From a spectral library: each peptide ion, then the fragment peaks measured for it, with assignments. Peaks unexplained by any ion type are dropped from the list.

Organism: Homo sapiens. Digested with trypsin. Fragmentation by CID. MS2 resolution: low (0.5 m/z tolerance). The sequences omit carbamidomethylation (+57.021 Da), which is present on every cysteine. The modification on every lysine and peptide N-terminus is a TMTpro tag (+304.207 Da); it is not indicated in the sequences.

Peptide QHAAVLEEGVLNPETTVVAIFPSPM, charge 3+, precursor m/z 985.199
[
mass=431.3;height=30 [y4]
mass=432.3;height=10 [y4 M+1]
mass=578.3;height=100 [y5]
mass=579.3;height=41 [y5 M+1]
mass=620.6;height=36 [b9++]
mass=691.4;height=8 [y6]
mass=726.5;height=39 [b11++]
mass=762.5;height=11 [y7]
mass=763.5;height=7 [y7 M+1]
mass=783.7;height=87 [b12++]
mass=947.4;height=8 [b15++]
mass=1047.5;height=18 [b17++]
mass=1097.0;height=64 [b18++]
mass=1132.6;height=77 [b19++]
mass=1388.9;height=20 [y13]
mass=1503.0;height=18 [y14]
mass=1504.0;height=17 [y14 M+1]
]
Confidence: near certain